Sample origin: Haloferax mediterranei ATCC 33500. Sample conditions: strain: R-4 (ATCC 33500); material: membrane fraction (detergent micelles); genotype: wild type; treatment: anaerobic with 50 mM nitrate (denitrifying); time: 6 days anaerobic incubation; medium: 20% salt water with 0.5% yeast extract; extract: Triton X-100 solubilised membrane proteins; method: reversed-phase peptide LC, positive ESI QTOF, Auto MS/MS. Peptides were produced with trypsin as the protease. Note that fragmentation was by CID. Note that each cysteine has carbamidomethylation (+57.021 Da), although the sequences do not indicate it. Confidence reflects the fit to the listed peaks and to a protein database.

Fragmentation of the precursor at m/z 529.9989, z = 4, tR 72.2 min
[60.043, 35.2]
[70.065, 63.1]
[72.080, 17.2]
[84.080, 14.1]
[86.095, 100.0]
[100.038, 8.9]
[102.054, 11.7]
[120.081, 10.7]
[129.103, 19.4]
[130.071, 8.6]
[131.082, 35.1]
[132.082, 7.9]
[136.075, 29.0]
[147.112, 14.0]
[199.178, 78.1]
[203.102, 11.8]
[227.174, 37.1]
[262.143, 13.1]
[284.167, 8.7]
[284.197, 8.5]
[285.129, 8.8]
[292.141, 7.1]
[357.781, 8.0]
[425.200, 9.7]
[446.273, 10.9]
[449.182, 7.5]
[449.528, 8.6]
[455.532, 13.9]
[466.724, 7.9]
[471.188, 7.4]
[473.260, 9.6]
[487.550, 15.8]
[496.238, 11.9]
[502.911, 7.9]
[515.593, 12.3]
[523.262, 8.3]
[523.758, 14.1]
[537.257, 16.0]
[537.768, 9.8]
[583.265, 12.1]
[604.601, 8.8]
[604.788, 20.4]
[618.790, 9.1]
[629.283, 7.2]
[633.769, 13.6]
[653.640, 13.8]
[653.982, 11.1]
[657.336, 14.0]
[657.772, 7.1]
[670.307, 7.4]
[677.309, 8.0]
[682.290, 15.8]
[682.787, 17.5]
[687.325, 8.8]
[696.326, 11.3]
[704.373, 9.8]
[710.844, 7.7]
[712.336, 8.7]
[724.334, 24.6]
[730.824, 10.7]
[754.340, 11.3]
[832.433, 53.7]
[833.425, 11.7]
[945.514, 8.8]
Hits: no confident match